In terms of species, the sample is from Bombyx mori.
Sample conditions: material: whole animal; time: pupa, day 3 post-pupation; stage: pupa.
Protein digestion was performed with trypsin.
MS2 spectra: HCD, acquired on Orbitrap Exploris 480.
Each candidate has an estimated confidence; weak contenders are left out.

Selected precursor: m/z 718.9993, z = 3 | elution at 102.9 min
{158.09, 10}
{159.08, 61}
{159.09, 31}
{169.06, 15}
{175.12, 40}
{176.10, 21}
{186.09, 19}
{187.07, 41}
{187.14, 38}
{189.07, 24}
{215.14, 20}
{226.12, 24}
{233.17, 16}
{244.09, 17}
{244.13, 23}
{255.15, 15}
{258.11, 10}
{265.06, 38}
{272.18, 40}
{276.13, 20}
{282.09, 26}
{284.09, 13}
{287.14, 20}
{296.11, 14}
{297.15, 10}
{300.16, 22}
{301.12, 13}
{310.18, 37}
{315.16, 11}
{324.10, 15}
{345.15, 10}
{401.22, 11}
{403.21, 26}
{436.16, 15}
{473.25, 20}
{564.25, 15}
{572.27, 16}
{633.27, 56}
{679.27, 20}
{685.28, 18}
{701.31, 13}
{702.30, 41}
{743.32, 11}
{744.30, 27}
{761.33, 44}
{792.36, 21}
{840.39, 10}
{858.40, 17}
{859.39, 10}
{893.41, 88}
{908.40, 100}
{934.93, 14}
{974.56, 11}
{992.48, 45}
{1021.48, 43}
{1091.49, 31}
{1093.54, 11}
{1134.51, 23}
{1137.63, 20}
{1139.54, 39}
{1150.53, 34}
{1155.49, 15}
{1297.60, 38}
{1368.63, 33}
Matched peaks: y2 +YK (310.18) | y3 +Y (473.25) | y4 +C(cam) (633.27) | y5 +Q (761.33) | y6 +F (908.40) | y7 +I (1021.48) | y8 +E (1150.53) | y9 +F (1297.60) | y10 +A (1368.63) | y15(2+) (934.93) | b2 +TG (159.08) | b3 +Q (287.14) | b9 (858.40) | b11 +FE (1134.51) | y5-NH3 (744.30) | b9-H2O (840.39) | DAA internal (258.11) | GQD internal (301.12) | ADK internal (315.16) | FQC(cam) internal (436.16)
Peptide call: TGQDAADKAFEIFQC(cam)YYK (confidence 99%)
Calculated mass: 2153.9728 Da
Precursor mass error: +1.5 ppm
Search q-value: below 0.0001
Protein: Antennal binding protein (100134928, Q2F5L4)
Neutral mass: 2153.976 Da